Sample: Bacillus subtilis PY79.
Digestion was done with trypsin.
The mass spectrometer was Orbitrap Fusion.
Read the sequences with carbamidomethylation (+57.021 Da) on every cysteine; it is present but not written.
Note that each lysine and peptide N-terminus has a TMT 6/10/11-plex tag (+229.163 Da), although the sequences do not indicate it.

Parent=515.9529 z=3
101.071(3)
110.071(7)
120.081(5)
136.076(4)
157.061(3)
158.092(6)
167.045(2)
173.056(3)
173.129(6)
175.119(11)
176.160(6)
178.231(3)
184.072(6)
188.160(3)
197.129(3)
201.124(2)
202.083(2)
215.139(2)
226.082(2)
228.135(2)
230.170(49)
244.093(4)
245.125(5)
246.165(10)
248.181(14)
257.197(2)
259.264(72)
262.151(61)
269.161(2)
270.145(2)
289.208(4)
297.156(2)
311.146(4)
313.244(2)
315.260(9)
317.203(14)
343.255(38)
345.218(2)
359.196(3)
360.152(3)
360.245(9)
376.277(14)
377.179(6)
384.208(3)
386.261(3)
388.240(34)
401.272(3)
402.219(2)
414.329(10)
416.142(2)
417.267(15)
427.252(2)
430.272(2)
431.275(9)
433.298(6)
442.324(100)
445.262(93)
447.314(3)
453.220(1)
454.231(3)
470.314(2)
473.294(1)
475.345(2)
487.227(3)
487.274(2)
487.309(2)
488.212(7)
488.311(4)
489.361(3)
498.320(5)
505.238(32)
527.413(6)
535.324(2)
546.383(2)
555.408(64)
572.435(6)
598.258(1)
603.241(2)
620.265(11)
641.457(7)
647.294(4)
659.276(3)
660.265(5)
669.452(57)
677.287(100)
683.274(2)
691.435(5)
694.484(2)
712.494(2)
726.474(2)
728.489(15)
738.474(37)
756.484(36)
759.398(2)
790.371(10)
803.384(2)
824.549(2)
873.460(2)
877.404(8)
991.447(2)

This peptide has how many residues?
It has 12 residues.

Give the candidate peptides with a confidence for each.
LVINSLGDQDSR [99%]

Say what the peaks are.
ion	m/z
immonium Q	101.071
y1-NH3	158.092
int. GD	173.056
int. SL-CO	173.129
y1	175.119
int. NS-H2O	184.072
int. SL	201.124
int. NS	202.083
int. IN	228.135
tag ion	230.170
int. DQ	244.093
y2-NH3	245.125
y2	262.151
a1	315.260
b1	343.255
y3-NH3	360.152
y3	377.179
a2	414.329
int. GDQD	416.142
b2	442.324
y4-H2O	487.227
y4-NH3	488.212
y4	505.238
a3	527.413
b3	555.408
y5-NH3	603.241
y5	620.265
a4	641.457
y6-H2O	659.276
y6-NH3	660.265
b4	669.452
y6	677.287
a5	728.489
b5-H2O	738.474
b5	756.484
y7	790.371
y8	877.404
y9	991.447